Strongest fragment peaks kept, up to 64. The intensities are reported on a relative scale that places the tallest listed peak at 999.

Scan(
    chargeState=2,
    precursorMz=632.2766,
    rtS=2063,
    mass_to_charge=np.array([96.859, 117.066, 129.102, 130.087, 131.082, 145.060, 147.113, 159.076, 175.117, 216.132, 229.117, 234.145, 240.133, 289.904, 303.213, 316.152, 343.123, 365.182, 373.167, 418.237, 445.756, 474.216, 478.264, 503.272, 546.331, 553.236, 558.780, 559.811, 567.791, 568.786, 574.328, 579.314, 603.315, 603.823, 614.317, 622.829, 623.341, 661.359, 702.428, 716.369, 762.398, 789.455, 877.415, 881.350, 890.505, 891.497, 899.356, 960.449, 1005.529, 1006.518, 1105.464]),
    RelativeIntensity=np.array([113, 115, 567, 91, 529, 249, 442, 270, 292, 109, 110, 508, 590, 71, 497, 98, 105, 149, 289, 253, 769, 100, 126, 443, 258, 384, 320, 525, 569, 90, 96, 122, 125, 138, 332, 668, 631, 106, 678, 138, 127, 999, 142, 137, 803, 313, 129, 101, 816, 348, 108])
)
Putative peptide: SADNC[+57.0215]HTLMSK
Probability: 0.99
Formula: C49H82N16O19S2
Intensity explained: 24%
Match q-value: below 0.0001
Protein match: Probable short-chain dehydrogenase (PA5521, Q9HT52)
Residues: 59-69
Annotation:
y1-H2O+: 129.102
y1-NH3+: 130.087
a2+: 131.082
y1+: 147.113
b2+: 159.076
y2-H2O+: 216.132
y2+: 234.145
b6++: 343.123
y3+: 365.182
y4+: 478.264
y9++: 553.236
y5+: 579.314
y6+: 716.369
b8-H2O+: 881.350
b8+: 899.356
y9+: 1105.464
Probably co-isolated: GSLDTSGVKDRK [z=2] - b2+ 145.060, y2+ 303.213, b4+ 373.167, y3+ 418.237, b5+ 474.216, y4+ 546.331, y7+ 789.455, b10+ 960.449, y9+ 1005.529

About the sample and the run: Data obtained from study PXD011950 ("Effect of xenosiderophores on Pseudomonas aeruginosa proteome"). This sample is of Pseudomonas aeruginosa PAO1 origin. Cells lysed by sonication; protein precipitated with ammonium acetate in methanol, reduced, alkylated and digested with trypsin; nanoLC-MS/MS on an EASY-nLC 1000 with a Q Exactive Plus, label-free shotgun proteomics. Sample conditions: strain: PAO1; material: cell lysate; medium: iron-starvation medium. The sample was digested using trypsin.